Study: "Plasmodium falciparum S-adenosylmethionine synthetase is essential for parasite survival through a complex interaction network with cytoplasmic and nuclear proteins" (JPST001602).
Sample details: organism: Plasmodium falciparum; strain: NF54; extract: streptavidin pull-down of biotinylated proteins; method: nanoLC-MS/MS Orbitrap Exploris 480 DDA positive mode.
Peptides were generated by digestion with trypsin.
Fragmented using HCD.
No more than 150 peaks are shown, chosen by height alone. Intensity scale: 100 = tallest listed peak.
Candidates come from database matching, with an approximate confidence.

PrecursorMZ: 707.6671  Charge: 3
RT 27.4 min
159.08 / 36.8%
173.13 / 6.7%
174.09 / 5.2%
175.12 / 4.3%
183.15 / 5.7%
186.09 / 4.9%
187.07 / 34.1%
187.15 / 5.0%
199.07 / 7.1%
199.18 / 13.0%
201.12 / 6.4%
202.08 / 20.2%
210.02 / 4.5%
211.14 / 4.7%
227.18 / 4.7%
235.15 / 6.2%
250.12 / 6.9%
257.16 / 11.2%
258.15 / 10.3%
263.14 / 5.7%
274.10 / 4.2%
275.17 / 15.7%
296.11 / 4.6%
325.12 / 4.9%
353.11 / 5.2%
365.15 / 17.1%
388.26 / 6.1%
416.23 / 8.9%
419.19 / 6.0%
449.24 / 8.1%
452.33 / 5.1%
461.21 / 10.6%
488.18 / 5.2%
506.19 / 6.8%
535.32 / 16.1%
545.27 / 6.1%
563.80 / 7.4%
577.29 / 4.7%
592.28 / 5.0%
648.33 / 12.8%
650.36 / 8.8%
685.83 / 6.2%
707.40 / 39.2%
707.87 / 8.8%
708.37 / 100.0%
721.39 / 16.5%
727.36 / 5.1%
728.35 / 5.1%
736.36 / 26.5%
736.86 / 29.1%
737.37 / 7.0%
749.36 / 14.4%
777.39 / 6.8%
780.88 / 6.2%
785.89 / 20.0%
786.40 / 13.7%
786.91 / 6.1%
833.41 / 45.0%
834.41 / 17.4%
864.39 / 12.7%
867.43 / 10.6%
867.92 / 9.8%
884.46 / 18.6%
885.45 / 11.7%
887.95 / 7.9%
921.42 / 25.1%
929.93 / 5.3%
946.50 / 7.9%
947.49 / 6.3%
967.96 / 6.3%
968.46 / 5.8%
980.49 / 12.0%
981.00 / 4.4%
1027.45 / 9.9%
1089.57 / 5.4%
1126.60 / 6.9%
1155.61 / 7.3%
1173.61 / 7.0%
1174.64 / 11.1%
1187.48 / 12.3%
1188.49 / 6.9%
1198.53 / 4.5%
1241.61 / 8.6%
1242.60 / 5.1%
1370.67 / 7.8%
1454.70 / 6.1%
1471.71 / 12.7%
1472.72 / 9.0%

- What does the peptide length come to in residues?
  A total of 18 residues.

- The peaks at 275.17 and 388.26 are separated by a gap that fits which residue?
  The gap amounts to 113.09; the matching residue is leucine or isoleucine (L/I) at residue mass 113.08.

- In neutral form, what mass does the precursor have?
  2119.979 Da. Working: subtract the proton mass 1.00728 from the m/z, then multiply by 3.

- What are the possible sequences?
  GESNYVTEDNKYADFLQK, 99%

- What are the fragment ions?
  159.08 a2, 187.07 b2, 257.16 y2-H2O, 258.15 y2-NH3, 274.10 b3, 275.17 y2, 365.15 int(SNY), 388.26 y3, 535.32 y4, 563.80 y9^2+, 650.36 y5, 685.83 y11^2+, 721.39 y6, 727.36 y12-H2O^2+, 736.36 y12^2+, 736.86 y12^2+ isotope, 737.37 y12^2+ 2nd isotope, 777.39 y13-NH3^2+, 785.89 y13^2+, 786.40 y13^2+ isotope, 786.91 y13^2+ 2nd isotope, 867.43 y14^2+, 867.92 y14^2+ isotope, 884.46 y7, 885.45 y7 isotope, 967.96 y16^2+, 968.46 y16^2+ isotope, 1126.60 y9, 1241.61 y10, 1242.60 y10 isotope, 1370.67 y11, 1454.70 y12-NH3, 1471.71 y12, 1472.72 y12 isotope